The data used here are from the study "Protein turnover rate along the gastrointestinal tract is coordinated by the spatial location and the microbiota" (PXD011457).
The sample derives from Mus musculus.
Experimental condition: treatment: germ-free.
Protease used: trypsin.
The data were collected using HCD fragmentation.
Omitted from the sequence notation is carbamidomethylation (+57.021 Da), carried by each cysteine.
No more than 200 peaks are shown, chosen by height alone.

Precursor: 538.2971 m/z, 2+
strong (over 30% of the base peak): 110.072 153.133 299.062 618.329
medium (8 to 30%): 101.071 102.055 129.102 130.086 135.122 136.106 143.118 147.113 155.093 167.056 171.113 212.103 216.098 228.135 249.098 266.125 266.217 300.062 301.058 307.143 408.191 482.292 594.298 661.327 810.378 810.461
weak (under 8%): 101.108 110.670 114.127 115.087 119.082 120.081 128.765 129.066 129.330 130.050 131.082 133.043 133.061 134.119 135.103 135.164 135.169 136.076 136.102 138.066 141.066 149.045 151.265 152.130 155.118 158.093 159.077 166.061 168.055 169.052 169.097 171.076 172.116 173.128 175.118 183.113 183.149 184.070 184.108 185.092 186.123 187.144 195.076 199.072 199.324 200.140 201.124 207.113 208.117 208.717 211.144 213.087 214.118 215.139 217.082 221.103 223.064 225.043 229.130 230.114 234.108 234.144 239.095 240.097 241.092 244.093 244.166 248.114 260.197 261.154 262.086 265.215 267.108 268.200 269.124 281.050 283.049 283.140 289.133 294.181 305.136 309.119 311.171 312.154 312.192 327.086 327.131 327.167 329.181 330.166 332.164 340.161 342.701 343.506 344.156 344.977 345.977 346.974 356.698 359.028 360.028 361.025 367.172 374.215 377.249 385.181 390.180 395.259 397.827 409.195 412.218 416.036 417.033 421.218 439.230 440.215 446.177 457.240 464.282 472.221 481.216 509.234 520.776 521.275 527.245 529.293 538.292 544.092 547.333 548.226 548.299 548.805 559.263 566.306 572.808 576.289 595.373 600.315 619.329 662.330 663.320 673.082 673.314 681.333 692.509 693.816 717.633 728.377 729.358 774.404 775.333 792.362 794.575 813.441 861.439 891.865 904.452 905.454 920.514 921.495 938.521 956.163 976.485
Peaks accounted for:
mz,ion
153.133,y_1 +K[+6.0201]
266.217,y_2 +L
395.259,y_3 +E
482.292,y_4 +S
595.373,y_5 +I
810.461,y_7 +TN
938.521,y_8 +Q
266.125,b_2 +HQ
367.172,b_3 +T
481.216,b_4 +N
594.298,b_5 +I
681.333,b_6 +S
810.378,b_7 +E
135.122,y_1-18
136.106,y_1-17
377.249,y_3-18
464.282,y_4-18
920.514,y_8-18
921.495,y_8-17
248.114,b_2-18
249.098,b_2-17
576.289,b_5-18
663.320,b_6-18
332.164,b_6-18^2
792.362,b_7-18
566.306,a_5
529.293,precursor-18^2
538.292,precursor^2
311.171,int TNI-18
312.154,int ISE-18
329.181,int TNI
330.166,int ISE
344.156,int QTN
457.240,int QTNI
101.071,Imm-Q
102.055,Imm-E
110.072,Imm-H
Sequence: HQTNISELK[+6.0201] - 99%
Elemental formula: C39[13C]6H76N14O16 | Monoisotopic mass: 1074.5765 Da | Matched intensity: 38% | Bond coverage: 8 of 8 | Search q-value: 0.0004 | Protein match: Band 4.1-like protein 3 (Epb41l3, Q9WV92) | Organism: Mus musculus | Order not fixed by the main ion series: none